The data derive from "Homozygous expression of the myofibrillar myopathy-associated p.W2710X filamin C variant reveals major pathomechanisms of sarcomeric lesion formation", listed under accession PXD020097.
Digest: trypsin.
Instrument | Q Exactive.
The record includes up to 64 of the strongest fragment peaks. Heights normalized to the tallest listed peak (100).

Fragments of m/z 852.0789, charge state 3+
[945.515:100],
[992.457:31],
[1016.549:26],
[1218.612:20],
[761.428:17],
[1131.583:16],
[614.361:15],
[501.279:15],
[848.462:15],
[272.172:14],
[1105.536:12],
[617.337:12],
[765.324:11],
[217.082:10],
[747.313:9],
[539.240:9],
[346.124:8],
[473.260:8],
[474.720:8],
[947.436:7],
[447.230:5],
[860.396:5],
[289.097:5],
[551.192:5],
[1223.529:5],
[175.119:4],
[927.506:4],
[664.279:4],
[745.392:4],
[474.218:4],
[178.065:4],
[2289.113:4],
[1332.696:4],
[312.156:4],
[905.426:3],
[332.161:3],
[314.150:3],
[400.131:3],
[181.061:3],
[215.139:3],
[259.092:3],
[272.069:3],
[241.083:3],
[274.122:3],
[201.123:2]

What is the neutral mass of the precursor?
First m/z − 1.00728, then × 3: 2553.215 Da.

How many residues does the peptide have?
Residue count: 22.

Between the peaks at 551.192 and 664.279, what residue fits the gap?
Difference 113.087, in line with leucine or isoleucine (L/I) (residue mass 113.084).

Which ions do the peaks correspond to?
175.119 -> y1, 272.172 -> y2, 501.279 -> y4, 614.361 -> y5, 761.428 -> y6, 848.462 -> y7, 945.515 -> y8, 473.260 -> y8²⁺, 1016.549 -> y9, 1131.583 -> y10, 1218.612 -> y11, 289.097 -> b2, 551.192 -> b4, 664.279 -> b5, 765.324 -> b6, 1223.529 -> b10, 927.506 -> y8-H2O, 272.069 -> b2-NH3, 747.313 -> b6-H2O, 860.396 -> b7-H2O, 947.436 -> b8-H2O, 201.123 -> LS internal, 215.139 -> LT internal, 217.082 -> SE internal, 241.083 -> EE-H2O internal, 259.092 -> EE internal, 314.150 -> PSF-H2O internal, 332.161 -> PSF internal, 346.124 -> SEE internal

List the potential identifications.
C[+57.0215]QFDLTLSEELSDAPSFITQPR
Estimated probability: 99%

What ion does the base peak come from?
m/z 945.515 corresponds to y8, i.e. the last 8 residues (PSFITQPR), charge 1+.

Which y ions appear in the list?
y1, y2, y4, y5, y6, y7, y8, y9, y10 and y11.

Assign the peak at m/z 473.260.
m/z 473.260 is due to y8²⁺, that is, the last 8 residues (PSFITQPR), charge 2+.